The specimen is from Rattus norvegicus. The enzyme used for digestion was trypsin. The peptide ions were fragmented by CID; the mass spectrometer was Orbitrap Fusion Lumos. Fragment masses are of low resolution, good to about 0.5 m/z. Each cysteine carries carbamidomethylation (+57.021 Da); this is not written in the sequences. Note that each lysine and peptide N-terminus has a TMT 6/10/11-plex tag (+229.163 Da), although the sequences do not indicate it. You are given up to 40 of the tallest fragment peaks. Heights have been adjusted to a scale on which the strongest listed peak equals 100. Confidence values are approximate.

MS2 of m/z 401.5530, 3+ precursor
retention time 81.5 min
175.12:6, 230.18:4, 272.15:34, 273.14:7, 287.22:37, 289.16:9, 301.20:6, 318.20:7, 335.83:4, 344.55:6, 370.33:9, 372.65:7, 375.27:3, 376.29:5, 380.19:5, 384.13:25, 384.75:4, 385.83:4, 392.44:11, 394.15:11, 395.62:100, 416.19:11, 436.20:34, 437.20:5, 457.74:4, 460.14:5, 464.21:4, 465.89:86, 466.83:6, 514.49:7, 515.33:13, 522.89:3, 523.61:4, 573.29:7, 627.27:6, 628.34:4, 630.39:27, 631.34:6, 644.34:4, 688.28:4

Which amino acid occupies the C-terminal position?
R (arginine).

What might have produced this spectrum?
1. SVVDHFNR - confident

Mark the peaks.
[(175.12, "y1"), (272.15, "y2-NH3"), (287.22, "y4(2+)"), (289.16, "y2"), (384.13, "b5(2+)"), (394.15, "y6(2+)"), (395.62, "precursor-H2O(3+)"), (416.19, "b2"), (436.20, "y3"), (437.20, "y3+i"), (457.74, "b6(2+)"), (515.33, "b3"), (573.29, "y4"), (630.39, "b4"), (631.34, "b4+i"), (688.28, "y5")]